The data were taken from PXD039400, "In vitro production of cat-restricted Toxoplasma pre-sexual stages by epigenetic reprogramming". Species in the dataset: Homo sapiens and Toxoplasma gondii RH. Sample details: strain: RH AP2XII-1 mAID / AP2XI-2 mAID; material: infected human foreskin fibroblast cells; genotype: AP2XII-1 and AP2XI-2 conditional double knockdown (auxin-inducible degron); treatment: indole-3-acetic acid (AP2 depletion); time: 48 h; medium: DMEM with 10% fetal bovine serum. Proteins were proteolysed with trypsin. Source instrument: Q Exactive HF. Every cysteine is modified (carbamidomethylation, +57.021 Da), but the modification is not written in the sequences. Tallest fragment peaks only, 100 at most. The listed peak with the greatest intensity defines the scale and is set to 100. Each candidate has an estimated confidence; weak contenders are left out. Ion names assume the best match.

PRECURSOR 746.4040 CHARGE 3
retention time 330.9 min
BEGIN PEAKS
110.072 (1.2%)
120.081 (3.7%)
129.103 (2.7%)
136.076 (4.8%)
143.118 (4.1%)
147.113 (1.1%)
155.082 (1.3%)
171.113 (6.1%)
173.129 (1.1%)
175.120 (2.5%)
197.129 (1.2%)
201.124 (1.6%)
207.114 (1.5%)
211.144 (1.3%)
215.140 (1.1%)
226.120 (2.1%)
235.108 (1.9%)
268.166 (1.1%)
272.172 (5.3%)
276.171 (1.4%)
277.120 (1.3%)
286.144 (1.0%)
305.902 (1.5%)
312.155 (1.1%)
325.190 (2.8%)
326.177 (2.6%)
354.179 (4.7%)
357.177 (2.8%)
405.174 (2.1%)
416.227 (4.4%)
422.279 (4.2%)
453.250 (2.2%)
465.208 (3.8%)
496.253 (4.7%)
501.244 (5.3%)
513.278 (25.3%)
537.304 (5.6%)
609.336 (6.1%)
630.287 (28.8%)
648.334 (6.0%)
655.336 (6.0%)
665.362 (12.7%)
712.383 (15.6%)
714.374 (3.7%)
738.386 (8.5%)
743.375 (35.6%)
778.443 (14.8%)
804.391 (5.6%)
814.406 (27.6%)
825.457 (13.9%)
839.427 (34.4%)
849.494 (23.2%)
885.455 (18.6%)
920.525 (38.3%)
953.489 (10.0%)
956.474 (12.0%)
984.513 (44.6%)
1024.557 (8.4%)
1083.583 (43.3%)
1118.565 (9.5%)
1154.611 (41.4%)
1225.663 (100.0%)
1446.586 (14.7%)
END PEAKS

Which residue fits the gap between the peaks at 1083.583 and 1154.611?
Taking the difference yields 71.028, in agreement with alanine (A), residue mass 71.037.

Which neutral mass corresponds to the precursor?
In daltons, 2236.190, from (m/z − 1.00728) × 3.

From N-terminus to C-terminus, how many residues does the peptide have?
Length: 22 residues.

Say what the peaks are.
immonium F	120.081
y1-H2O	129.103
immonium Y	136.076
a2	143.118
y1	147.113
internal PG	155.082
b2	171.113
internal VP	197.129
internal AY-CO	207.114
internal PGA	226.120
internal AY	235.108
internal FK	276.171
internal FE	277.120
internal VPGA	325.190
internal PGAGA	354.179
internal LQD	357.177
y3	422.279
internal PGAGAF	501.244
y4	537.304
y5-NH3	648.334
y5	665.362
y6	778.443
y7	849.494
y8	920.525
y19(2+)	984.513
b12	1083.583
b13	1154.611
y11	1225.663

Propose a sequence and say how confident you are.
AVVPGAGAFEIAAYAALQDFKK (0.99)

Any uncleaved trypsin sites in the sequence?
1, namely after K21.